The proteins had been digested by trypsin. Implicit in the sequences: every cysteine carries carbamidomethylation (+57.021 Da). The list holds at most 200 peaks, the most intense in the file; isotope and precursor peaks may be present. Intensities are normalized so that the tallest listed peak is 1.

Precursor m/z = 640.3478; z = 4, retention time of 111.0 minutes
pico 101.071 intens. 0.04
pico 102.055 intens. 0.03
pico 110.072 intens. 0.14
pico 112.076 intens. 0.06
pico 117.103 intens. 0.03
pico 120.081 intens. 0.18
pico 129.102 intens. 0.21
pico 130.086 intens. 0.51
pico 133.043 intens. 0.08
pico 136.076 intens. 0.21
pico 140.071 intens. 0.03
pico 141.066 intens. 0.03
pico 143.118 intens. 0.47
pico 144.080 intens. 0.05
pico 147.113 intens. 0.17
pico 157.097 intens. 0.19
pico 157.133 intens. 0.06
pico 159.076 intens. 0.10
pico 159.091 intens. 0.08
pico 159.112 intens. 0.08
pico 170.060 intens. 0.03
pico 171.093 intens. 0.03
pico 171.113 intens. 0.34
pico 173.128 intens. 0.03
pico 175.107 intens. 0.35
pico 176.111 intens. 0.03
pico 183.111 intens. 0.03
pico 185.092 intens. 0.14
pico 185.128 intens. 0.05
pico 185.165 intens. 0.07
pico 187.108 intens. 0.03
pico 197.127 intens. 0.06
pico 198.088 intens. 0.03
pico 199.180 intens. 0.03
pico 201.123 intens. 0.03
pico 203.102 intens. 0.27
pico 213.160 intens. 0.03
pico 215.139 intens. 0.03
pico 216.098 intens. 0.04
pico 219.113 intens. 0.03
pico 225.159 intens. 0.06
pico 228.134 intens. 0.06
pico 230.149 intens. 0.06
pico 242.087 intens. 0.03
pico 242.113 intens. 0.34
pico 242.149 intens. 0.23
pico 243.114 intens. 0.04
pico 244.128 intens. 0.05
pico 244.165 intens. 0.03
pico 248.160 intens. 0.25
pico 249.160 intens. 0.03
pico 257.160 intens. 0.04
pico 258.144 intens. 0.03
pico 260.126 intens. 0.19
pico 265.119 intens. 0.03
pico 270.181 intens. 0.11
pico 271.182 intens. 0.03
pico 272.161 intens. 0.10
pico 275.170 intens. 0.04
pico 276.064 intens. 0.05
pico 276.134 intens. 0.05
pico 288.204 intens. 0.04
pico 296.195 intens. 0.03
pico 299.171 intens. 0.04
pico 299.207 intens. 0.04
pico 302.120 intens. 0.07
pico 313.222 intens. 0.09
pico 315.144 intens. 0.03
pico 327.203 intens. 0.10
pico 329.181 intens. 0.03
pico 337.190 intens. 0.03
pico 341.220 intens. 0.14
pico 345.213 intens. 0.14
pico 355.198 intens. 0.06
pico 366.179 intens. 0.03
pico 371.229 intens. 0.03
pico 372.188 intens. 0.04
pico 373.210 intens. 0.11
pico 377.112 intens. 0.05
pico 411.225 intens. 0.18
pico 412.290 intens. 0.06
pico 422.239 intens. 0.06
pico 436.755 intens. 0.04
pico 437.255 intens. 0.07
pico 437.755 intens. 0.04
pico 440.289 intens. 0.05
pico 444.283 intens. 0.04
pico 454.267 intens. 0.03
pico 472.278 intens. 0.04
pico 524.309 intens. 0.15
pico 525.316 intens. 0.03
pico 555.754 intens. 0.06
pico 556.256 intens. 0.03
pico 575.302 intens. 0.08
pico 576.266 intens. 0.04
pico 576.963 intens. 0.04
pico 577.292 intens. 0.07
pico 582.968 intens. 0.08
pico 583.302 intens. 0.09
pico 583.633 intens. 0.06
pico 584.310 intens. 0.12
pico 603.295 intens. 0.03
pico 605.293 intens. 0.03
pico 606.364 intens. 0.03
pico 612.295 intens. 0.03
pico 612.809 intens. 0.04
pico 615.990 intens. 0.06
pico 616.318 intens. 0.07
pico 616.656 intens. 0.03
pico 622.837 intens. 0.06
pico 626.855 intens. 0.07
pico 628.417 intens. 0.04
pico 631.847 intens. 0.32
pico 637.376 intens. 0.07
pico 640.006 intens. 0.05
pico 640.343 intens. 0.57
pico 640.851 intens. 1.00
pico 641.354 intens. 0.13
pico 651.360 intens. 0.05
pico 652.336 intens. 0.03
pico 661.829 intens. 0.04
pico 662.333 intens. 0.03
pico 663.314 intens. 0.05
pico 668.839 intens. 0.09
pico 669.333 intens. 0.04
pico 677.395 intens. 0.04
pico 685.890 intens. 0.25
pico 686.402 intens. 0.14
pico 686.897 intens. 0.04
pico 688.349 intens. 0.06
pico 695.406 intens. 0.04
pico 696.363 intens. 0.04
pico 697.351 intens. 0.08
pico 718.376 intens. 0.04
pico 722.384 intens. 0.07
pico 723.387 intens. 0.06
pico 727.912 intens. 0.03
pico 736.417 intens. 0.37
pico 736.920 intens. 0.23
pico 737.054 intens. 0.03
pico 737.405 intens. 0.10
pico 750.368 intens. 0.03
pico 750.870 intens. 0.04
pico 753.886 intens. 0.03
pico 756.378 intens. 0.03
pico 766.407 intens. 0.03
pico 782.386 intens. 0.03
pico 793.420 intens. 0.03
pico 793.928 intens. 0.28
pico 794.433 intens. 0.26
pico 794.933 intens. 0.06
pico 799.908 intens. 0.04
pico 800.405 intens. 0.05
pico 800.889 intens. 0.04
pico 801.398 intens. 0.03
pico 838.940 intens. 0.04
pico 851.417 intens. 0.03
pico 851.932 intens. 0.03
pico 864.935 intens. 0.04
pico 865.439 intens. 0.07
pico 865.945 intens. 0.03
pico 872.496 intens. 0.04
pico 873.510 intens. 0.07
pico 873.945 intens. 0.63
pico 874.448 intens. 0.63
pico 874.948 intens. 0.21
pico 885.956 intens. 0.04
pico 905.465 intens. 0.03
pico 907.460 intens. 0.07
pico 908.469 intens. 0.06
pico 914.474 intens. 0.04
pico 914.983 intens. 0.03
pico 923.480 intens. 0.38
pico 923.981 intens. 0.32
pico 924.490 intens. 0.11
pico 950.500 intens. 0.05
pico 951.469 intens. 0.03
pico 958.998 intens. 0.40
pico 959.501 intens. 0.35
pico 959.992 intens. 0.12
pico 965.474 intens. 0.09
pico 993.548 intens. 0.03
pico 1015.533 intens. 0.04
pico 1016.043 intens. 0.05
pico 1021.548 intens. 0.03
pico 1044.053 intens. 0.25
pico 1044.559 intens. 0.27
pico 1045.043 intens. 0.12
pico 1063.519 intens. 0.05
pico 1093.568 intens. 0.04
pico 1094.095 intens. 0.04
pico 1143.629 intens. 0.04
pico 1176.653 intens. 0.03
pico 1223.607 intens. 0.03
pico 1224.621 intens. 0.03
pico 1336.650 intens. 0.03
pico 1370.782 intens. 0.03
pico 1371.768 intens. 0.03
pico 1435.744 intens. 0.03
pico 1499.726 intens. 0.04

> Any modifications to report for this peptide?
No, none.

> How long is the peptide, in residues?
23 amino acid residues.

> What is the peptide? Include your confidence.
- TTGLVGLAVCDTPHERLTILYTK (prob. 0.99)

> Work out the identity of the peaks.
102.055 [immonium E]; 110.072 [immonium H]; 129.102 [y1-18]; 130.086 [y1-17]; 133.043 [immonium C(cam)]; 136.076 [immonium Y]; 141.066 [internal TG-18]; 143.118 [internal GL-28]; 147.113 [y1]; 157.097 [internal VG]; 157.133 [internal LA-28]; 159.076 [internal TG]; 171.113 [internal GL]; 175.107 [a2]; 176.111 [a2+i]; 185.092 [b2-18]; 185.128 [internal LA]; 185.165 [internal LV-28]; 197.127 [internal LT-18]; 203.102 [b2]; 213.160 [internal LV]; 215.139 [internal LT]; 230.149 [y2-18]; 242.113 [b3-18]; 242.149 [internal GLA]; 243.114 [b3-18+i]; 248.160 [y2]; 260.126 [b3]; 265.119 [internal YT]; 270.181 [internal GLV]; 271.182 [internal GLV+i]; 272.161 [internal TGL]; 276.064 [internal CD]; 327.203 [internal GLVG]; 341.220 [internal VGLA]; 345.213 [a4]; 355.198 [b4-18]; 371.229 [internal TGLV]; 373.210 [b4]; 377.112 [internal CDT]; 411.225 [y3]; 444.283 [a5]; 454.267 [b5-18]; 472.278 [b5]; 524.309 [y4]; 525.316 [y4+i]; 582.968 [y14^3]; 583.302 [y14^3+i]; 583.633 [y14^3+2i]; 615.990 [y15^3]; 637.376 [y10^2]; 640.343 [parent^4]; 685.890 [y11^2]; 695.406 [b8-18]; 696.363 [y18^3]; 727.912 [y12-17^2]; 736.417 [y12^2]; 736.920 [y12^2+i]; 793.928 [y13^2]; 794.433 [y13^2+i]; 794.933 [y13^2+2i]; 864.935 [y14-18^2]; 865.439 [y14-17^2]; 865.945 [y14-17^2+i]; 873.945 [y14^2]; 874.448 [y14^2+i]; 874.948 [y14^2+2i]; 914.474 [y15-18^2]; 914.983 [y15-18^2+i]; 923.480 [y15^2]; 923.981 [y15^2+i]; 924.490 [y15^2+2i]; 958.998 [y16^2]; 959.501 [y16^2+i]; 1015.533 [y17^2]; 1016.043 [y17^2+i]; 1044.053 [y18^2]; 1044.559 [y18^2+i]; 1370.782 [y11]

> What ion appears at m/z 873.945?
The peak at m/z 873.945 is assigned to y14^2, which represents the last 14 residues (CDTPHERLTILYTK), charge 2+.

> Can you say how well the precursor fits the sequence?
The m/z calculates to 640.3466, so the error is +1.8 ppm.

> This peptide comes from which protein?
NADH dehydrogenase [ubiquinone] 1 alpha subcomplex subunit 5 (Ndufa5, Q9CPP6), residues 8 to 30.